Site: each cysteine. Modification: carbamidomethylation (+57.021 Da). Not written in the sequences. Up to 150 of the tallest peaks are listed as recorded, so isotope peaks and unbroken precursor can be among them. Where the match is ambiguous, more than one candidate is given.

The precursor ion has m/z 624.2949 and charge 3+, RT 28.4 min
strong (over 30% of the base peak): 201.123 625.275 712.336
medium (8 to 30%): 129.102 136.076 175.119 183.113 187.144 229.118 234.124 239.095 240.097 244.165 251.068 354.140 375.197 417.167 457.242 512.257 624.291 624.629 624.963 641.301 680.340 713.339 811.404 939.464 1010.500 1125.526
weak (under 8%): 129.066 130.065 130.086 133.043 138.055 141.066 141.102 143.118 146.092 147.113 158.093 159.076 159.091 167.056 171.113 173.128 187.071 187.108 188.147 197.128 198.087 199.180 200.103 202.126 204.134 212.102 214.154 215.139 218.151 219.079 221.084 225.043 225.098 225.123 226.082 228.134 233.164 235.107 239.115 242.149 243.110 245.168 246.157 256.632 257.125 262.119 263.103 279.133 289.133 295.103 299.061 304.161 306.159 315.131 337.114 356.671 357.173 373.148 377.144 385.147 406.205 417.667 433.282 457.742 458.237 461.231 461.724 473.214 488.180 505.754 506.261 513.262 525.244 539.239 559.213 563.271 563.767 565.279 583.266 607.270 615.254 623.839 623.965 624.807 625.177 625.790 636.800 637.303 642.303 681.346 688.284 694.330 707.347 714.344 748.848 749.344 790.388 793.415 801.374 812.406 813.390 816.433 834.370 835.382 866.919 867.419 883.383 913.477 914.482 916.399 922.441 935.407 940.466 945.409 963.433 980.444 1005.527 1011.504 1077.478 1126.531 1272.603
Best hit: DLQQNFDAQVAEHAER (near certain, 99%)
Mods: none | Calculated monoisotopic mass: 1869.8606 Da | Mass error: +1.2 ppm | Share of listed intensity explained: 47% | Cleavages seen: 13 of 15 | Order taken from the database: D1-L2, Q4-N5
Ions assigned: 143.118 [int. VA-CO]; 158.093 [y1-NH3]; 159.076 [int. DA-CO]; 171.113 [int. VA]; 175.119 [y1]; 187.071 [int. DA]; 200.103 [int. AQ]; 201.123 [a2]; 202.126 [a2 iso1]; 214.154 [int. LQ-CO]; 228.134 [int. QV]; 229.118 [b2]; 234.124 [int. NF-CO]; 235.107 [int. FD-CO]; 242.149 [int. LQ]; 243.110 [int. QN]; 256.632 [y4 2+]; 257.125 [int. QQ]; 262.119 [int. NF]; 263.103 [int. FD]; 304.161 [y2]; 315.131 [int. DAQ]; 356.671 [y6 2+]; 357.173 [b3]; 375.197 [y3]; 377.144 [int. NFD]; 406.205 [y7 2+]; 461.231 [y8-H2O 2+]; 461.724 [y8-NH3 2+]; 505.754 [y9 2+]; 506.261 [y9 2+ iso1]; 512.257 [y4]; 513.262 [y4 iso1]; 563.271 [y10 2+]; 563.767 [y10 2+ iso1]; 624.291 [parent 3+]; 624.629 [parent 3+ iso1]; 624.963 [parent 3+ iso2]; 636.800 [y11 2+]; 637.303 [y11 2+ iso1]; 641.301 [y5]; 642.303 [y5 iso1]; 694.330 [y6-H2O]; 712.336 [y6]; 713.339 [y6 iso1]; 714.344 [y6 iso2]; 748.848 [b13 2+]; 749.344 [y13-NH3 2+]; 811.404 [y7]; 812.406 [y7 iso1]; 922.441 [y8-NH3]; 939.464 [y8]; 940.466 [y8 iso1]; 1010.500 [y9]; 1011.504 [y9 iso1]; 1125.526 [y10]; 1126.531 [y10 iso1]; 1272.603 [y11]

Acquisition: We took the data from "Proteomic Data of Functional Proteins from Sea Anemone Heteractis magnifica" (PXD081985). The sample was digested using trypsin. The fragmentation method was HCD, and the measurements were made on Q Exactive.